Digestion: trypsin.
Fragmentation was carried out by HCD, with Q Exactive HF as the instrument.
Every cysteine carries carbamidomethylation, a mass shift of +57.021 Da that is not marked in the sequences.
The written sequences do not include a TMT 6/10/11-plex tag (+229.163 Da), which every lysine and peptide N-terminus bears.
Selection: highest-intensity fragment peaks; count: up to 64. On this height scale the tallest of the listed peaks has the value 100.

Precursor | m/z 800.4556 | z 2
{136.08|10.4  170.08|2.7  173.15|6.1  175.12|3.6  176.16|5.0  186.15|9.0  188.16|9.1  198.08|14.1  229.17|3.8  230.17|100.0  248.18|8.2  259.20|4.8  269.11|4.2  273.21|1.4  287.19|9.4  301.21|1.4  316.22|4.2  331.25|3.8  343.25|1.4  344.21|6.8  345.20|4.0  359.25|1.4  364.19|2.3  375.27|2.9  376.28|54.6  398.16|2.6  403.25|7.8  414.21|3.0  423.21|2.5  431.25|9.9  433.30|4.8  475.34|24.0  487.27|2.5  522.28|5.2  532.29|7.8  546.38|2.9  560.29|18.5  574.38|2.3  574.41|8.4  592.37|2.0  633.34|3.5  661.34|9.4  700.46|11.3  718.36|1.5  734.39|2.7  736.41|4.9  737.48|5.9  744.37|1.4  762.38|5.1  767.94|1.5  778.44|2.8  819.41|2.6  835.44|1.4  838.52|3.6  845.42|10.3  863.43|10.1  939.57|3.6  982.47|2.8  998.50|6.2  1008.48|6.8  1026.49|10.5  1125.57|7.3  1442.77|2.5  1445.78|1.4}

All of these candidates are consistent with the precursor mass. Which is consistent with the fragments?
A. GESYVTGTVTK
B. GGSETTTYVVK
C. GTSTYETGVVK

Selected: B, GGSETTTYVVK.

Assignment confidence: 99%
What each peak is: y1 at 376.28 | y2 at 475.34 | y3 at 574.41 | y4 at 737.48 | y5 at 838.52 | y6 at 939.57 | b1 at 287.19 | b2 at 344.21 | b3 at 431.25 | b4 at 560.29 | b5 at 661.34 | b6 at 762.38 | b7 at 863.43 | b8 at 1026.49 | b9 at 1125.57 | y1-17 at 359.25 | b6-18 at 744.37 | b7-18 at 845.42 | b8-18 at 1008.48 | a1 at 259.20 | a2 at 316.22 | a3 at 403.25 | a4 at 532.29 | a5 at 633.34 | a6 at 734.39 | a7 at 835.44 | a8 at 998.50 | int(TYV) at 364.19 | imm. Y at 136.08 | whole tag at 230.17